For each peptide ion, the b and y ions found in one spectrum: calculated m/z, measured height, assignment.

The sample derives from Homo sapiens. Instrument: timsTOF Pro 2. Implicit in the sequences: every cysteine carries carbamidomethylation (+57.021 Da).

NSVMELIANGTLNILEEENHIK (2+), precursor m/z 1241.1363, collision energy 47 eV
[640.34,410] (y5+)
[787.40,464] (b7+)
[898.43,749] (y7+)
[1011.51,714] (y8+)
[1029.50,874] (b10+)
[1243.64,999] (b12+)
[1623.83,392] (y14+)

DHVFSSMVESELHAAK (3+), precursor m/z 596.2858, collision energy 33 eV
[253.09,350] (b2+)
[352.16,510] (b3+)
[426.25,503] (y4+)
[499.23,430] (b4+)
[539.33,460] (y5+)
[586.26,467] (b5+)
[644.81,576] (y12++)
[668.37,248] (y6+)
[673.29,299] (b6+)
[755.40,999] (y7+)
[804.33,489] (b7+)
[884.45,66] (y8+)
[903.40,343] (b8+)
[983.52,211] (y9+)

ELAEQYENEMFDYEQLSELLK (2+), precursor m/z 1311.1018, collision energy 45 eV
[589.36,438] (y5+)
[702.44,550] (y6+)
[863.38,999] (b7+)
[959.54,101] (y8+)
[1106.46,999] (b9+)
[1122.60,584] (y9+)
[1237.63,797] (y10+)

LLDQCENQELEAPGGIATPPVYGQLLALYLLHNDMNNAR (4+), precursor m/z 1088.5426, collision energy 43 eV
[342.20,751] (b3+)
[470.26,248] (b4+)
[605.28,580] (y5+)
[759.33,999] (b6+)
[834.35,589] (y7+)
[1001.44,350] (b8+)
[1130.48,427] (b9+)
[1158.10,452] (y20++)
[1206.63,205] (y21++)
[1243.56,290] (b10+)
[1257.15,555] (y22++)
[1292.67,188] (y23++)
[1360.64,230] (y11+)
[1372.60,333] (b11+)
[1443.64,213] (b12+)
[1454.76,470] (y27++)
[1473.73,94] (y12+)

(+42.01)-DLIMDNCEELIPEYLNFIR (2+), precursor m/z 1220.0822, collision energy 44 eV
[549.31,565] (y4+)
[662.40,652] (y5+)
[825.46,374] (y6+)
[954.50,235] (y7+)
[1051.56,999] (y8+)
[1164.64,330] (y9+)
[1277.73,174] (y10+)
[1406.77,400] (y11+)

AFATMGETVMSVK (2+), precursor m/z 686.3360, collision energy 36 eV
[219.11,535] (b2+)
[290.15,476] (b3+)
[333.21,376] (y3+)
[391.20,476] (b4+)
[464.25,317] (y4+)
[563.32,335] (y5+)
[664.37,999] (y6+)
[793.41,153] (y7+)
[850.43,335] (y8+)
[981.47,282] (y9+)
[1082.52,488] (y10+)
[1153.56,200] (y11+)

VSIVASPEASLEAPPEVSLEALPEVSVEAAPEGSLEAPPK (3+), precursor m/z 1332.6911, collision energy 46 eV
[341.22,999] (y3+)
[412.26,296] (y4+)
[541.30,612] (y5+)
[557.33,438] (b6+)
[1024.53,816] (y10+)
[1095.57,459] (y11+)
[1166.61,540] (y12+)
[1183.62,214] (b12+)
[1254.66,92] (b13+)
[1295.65,775] (y13+)
[1407.23,897] (y28++)

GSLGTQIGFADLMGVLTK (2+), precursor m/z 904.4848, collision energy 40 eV
[258.14,566] (b3+)
[315.17,592] (b4+)
[517.33,619] (y5+)
[544.27,265] (b6+)
[648.37,424] (y6+)
[657.36,389] (b7+)
[714.38,460] (b8+)
[761.46,999] (y7+)
[861.45,530] (b9+)
[932.48,645] (b10+)
[947.52,389] (y9+)
[1047.51,327] (b11+)
[1094.59,583] (y10+)
[1151.61,80] (y11+)
[1392.76,239] (y13+)

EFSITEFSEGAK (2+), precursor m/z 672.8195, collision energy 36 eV
[364.15,970] (b3+)
[491.25,471] (y5+)
[578.28,928] (b5+)
[638.31,657] (y6+)
[767.36,771] (y7+)
[868.40,999] (y8+)
[981.49,300] (y9+)
[1068.52,642] (y10+)

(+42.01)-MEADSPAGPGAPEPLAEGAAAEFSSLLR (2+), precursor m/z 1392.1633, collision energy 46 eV
[288.20,999] (y2+)
[401.29,177] (y3+)
[488.32,310] (y4+)
[575.35,672] (y5+)
[576.20,619] (b5+)
[722.42,583] (y6+)
[744.29,212] (b7+)
[801.31,530] (b8+)
[851.46,221] (y7+)
[922.50,937] (y8+)
[955.38,530] (b10+)
[1026.42,256] (b11+)
[1121.59,398] (y11+)
[1250.64,177] (y12+)
[1321.67,451] (y13+)
[1531.81,477] (y15+)
[1662.73,212] (b17+)

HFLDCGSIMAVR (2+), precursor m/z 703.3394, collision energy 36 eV
[285.13,999] (b2+)
[398.22,509] (b3+)
[513.25,679] (b4+)
[673.28,773] (b5+)
[676.38,443] (y6+)
[733.40,104] (y7+)
[817.33,94] (b7+)
[893.43,443] (y8+)
[1008.46,405] (y9+)
[1121.54,490] (y10+)
[1132.49,471] (b10+)
[1268.61,368] (y11+)

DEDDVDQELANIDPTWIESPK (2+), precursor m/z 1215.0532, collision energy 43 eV
[331.20,339] (y3+)
[460.24,339] (y4+)
[475.13,694] (b4+)
[573.32,440] (y5+)
[574.20,677] (b5+)
[759.40,643] (y6+)
[817.28,762] (b7+)
[860.45,372] (y7+)
[946.33,898] (b8+)
[957.50,610] (y8+)
[1059.41,694] (b9+)
[1072.53,643] (y9+)
[1130.45,474] (b10+)
[1185.61,999] (y10+)
[1299.66,982] (y11+)
[1357.58,593] (b12+)
[1370.70,152] (y12+)
[1472.60,931] (b13+)
[1483.78,525] (y13+)